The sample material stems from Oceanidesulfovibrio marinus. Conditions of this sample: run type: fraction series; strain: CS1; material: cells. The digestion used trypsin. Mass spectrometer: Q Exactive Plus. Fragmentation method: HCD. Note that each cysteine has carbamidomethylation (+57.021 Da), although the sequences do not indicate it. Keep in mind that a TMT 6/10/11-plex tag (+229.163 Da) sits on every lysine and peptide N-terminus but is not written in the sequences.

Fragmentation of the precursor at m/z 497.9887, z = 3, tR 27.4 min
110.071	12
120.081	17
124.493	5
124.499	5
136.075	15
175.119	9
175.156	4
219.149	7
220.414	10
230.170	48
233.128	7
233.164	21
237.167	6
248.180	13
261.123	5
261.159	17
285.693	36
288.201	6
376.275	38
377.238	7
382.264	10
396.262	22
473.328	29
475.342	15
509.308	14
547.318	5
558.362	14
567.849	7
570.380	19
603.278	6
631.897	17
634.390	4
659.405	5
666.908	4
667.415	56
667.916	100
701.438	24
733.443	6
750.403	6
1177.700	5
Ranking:
1. FGKPEVK, 98%
Modifications: only the fixed ones
Elemental formula: C62[13C]12H121N12[15N]3O16
Precursor error: +0.9 ppm
Bonds covered: 4 of 6
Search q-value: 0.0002
Protein's organism: Oceanidesulfovibrio marinus
Order not shown by the fragments: G2-K3, P4-E5
Peak labels:
  376.275 y1
  475.342 y2
  701.438 y4
  558.362 y6++
  377.238 b1
  396.262 b3++
  509.308 b5++
  120.081 Imm-F
  230.170 intact tag